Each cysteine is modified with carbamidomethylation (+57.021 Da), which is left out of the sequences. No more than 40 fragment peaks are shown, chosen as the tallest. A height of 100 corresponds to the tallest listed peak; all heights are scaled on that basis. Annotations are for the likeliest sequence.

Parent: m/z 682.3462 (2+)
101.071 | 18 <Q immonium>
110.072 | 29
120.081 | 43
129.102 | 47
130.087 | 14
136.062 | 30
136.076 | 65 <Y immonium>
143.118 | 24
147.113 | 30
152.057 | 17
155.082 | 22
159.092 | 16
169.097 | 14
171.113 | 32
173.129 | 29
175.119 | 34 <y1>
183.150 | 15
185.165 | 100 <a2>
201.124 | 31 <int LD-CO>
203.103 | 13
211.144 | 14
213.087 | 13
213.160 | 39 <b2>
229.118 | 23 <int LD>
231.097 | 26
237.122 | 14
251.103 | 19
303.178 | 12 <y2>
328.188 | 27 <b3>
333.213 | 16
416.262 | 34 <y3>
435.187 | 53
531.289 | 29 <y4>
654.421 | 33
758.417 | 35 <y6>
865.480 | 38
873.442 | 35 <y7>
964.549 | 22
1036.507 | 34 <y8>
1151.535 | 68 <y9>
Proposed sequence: VLDYDNIDIQR
ID confidence: near certain
Mass error: -0.1 ppm; Matched intensity: 49%; Bonds covered: 8 of 10; Taxon: Saccharomyces cerevisiae; Precursor neutral mass: 1362.678 Da; Specificity: one end was not made by the enzyme

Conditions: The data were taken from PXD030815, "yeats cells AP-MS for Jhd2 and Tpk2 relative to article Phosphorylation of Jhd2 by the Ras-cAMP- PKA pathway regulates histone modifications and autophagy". Origin (species): Saccharomyces cerevisiae. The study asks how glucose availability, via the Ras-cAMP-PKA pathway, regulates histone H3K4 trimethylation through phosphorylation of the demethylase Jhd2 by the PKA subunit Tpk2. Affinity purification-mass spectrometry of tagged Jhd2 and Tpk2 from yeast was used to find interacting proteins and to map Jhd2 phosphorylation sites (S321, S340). Experimental condition: material: affinity-purified protein complexes from cell lysate; medium: YPD rich medium; time: grown to OD600 1.0; extract: anti-FLAG or IgG bead affinity purification, on-bead trypsin digest. enzyme=trypsin. The mass spectrometer used was Q Exactive HF, with HCD as the fragmentation method.